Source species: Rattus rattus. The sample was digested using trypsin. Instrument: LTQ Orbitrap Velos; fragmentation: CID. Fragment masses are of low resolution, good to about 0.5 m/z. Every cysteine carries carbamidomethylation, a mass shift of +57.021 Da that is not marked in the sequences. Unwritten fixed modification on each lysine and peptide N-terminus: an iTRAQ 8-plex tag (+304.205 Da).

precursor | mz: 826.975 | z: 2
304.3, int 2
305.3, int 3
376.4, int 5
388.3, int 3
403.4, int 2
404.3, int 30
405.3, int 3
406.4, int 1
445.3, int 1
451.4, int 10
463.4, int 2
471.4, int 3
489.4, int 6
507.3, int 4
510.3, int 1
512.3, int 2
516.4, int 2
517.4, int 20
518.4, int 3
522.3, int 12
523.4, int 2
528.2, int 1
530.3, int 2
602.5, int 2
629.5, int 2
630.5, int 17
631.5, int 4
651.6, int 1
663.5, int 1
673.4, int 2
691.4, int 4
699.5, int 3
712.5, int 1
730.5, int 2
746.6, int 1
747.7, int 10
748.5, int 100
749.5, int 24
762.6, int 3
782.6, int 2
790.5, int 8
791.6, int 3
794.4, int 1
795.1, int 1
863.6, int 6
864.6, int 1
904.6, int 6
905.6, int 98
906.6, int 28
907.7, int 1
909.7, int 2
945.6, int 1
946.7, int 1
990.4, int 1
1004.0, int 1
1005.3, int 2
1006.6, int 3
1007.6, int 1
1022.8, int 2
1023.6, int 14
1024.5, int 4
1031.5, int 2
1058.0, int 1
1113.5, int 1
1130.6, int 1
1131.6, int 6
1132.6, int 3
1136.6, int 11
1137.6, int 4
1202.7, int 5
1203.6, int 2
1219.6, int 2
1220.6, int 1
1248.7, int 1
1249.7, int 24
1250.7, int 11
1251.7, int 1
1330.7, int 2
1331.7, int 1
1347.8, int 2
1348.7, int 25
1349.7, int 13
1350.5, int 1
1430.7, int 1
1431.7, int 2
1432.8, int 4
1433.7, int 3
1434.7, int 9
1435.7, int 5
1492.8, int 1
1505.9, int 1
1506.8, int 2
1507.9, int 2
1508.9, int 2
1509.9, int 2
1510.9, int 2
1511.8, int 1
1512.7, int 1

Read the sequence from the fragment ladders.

The neutral mass calculated from the precursor m/z 826.975 and charge 2+ is 1651.935 Da.

y series (read from the C-terminus; start 19.018, water plus a proton):
y1 451.4: +432.4 = K(+304.21)
y2 522.3: +70.9 = A
y4 748.5: +226.2 = a gap that may be E + P, or L/I + L/I (this step gives no order)
y5 863.6: +115.1 = D
y6 1023.6: +160.0 = C(+57.02)
y7 1136.6: +113.0 = L/I
y8 1249.7: +113.1 = L/I
The last y ion falls 403.2 short of MH+, which corresponds to V with the terminal +304.21

b ions read from the N-terminal end; the starting point is a proton (1.007):
b1 404.3: +403.3 = V with the terminal +304.21
b2 517.4: +113.1 = L/I
b3 630.5: +113.1 = L/I
b4 790.5: +160.0 = C(+57.02)
b5 905.6: +115.1 = D
b7 1131.6: +226.0 = a gap that may be E + P, or L/I + L/I (this step gives no order)
b8 1202.7: +71.1 = A
The gap from the last b ion to the whole peptide (MH+, less water) is 432.2, which corresponds to K(+304.21)

What the steps support is VLLCD[226.0]AK; they leave the rest open. Leu and Ile weigh the same, so both are written L.

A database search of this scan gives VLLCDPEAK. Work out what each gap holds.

PE weighs 226.095, for the gap of 226.0.
The whole peptide comes to 1651.943 Da, against 1651.935 measured.

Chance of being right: 99%
Assignments: 748.5 y4 | 905.6 b5 | 404.3 b1 | 906.6 b5 M+1 | 749.5 y4 M+1 | 1249.7 y8 | 517.4 b2 | 630.5 b3 | 1023.6 y6 | 522.3 y2 | 1250.7 y8 M+1 | 1136.6 y7 | 451.4 y1 | 790.5 b4 | 489.4 a2 | 863.6 y5 | 1131.6 b7 | 376.4 a1 | 1202.7 b8 | 1137.6 y7 M+1 | 1024.5 y6 M+1 | 631.5 b3 M+1 | 1006.6 y6-NH3 | 1132.6 b7 M+1 | 405.3 b1 M+1 | 518.4 b2 M+1 | 791.6 b4 M+1 | 762.6 a4 | 512.3 y6++ | 730.5 y4-H2O | 602.5 a3 | 523.4 y2 M+1 | 1203.6 b8 M+1 | 864.6 y5 M+1 | 1007.6 y6-NH3 M+1